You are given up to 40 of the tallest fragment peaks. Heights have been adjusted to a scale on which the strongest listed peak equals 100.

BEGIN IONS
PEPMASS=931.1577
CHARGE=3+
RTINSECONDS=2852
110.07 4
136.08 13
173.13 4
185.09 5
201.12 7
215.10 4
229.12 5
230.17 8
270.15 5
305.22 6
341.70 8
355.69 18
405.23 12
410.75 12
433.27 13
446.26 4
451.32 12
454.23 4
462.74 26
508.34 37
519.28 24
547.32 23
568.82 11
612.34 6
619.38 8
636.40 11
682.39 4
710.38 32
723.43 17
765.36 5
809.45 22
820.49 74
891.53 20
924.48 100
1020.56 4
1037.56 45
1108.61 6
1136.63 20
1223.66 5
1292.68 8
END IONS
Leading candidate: (+304.21)-QNYVDLVSSLSSSSEAPSQGK(+304.21) - 90%
Mods: a TMTpro tag on the N-terminus and a TMTpro tag on K21
Molecular formula: C107[13C]14H197N27[15N]4O43
Calculated mass: 2790.4533 Da
Mass error: -0.7 ppm
Cleavages seen: 15 of 20
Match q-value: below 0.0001
Protein: Enoyl-CoA delta isomerase 2 (Eci2, Q9WUR2)
Location: 107-127
Measured neutral mass: 2790.451 Da
Order not fixed by the main ion series: S9-S14
What each peak is:
451.32  y1+ +K(+304.21)
508.34  y2+ +G
636.40  y3+ +Q
723.43  y4+ +S
820.49  y5+ +P
410.75  y5++
891.53  y6+ +A
446.26  y6++
1020.56  y7+ +E
433.27  b1+ +(+304.21)-Q
547.32  b2+ +N
710.38  b3+ +Y
809.45  b4+ +V
924.48  b5+ +D
1037.56  b6+ +L
1136.63  b7+ +V
1223.66  b8+ +S
619.38  y3-NH3+
1292.68  b9-H2O+
682.39  a3+
173.13  SL-CO internal
185.09  PS internal
201.12  SL internal
215.10  VD internal
229.12  DL internal
136.08  Y immonium
305.22  cleaved tag

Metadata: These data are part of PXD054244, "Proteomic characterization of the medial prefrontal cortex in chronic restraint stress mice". Sample species: Mus musculus. Cleaved with trypsin. The data come from Orbitrap Fusion Lumos.